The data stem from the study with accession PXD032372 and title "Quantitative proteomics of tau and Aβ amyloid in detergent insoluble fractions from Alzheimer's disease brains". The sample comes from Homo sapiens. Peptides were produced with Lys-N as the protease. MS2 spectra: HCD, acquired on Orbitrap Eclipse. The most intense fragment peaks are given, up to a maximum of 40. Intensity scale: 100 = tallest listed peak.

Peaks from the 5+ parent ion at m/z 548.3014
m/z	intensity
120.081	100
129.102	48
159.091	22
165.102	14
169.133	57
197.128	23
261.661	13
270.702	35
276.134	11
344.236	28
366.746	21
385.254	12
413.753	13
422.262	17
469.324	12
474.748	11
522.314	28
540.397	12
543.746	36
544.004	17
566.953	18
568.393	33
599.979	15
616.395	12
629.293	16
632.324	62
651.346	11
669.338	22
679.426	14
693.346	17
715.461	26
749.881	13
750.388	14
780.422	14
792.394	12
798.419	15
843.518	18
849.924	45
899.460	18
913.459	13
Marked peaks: y3 at 385.254 | y4 at 522.314 | y4++ at 261.661 | y5 at 651.346 | y6 at 798.419 | y7 at 913.459 | y10++ at 629.293 | y11++ at 693.346 | y12++ at 749.881 | y14++ at 849.924 | y14+++ at 566.953 | y15++ at 899.460 | y15+++ at 599.979 | y16+++ at 632.324 | b4 at 469.324 | b5 at 568.393 | b6 at 715.461 | b7 at 843.518 | b7++ at 422.262 | y6-H2O at 780.422 | b7-NH3++ at 413.753 | a5 at 540.397 | int(PV-CO) at 169.133 | int(PV) at 197.128 | int(FQ) at 276.134 | F immonium at 120.081 | y12++ isotope at 750.388
Candidate: KRALVFQPVAELKDQTDFEHRIP [99%]
Mods: none
Molecular formula: C124H197N35O35
Mass error: -0.2 ppm
Cleavages seen: 14 of 22
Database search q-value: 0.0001
From protein: ATP-dependent 6-phosphofructokinase, muscle type (PFKM, P08237)
Location: 715-737
Order taken from the database: K1-L4, A10-E11, D14-T16, R21-P23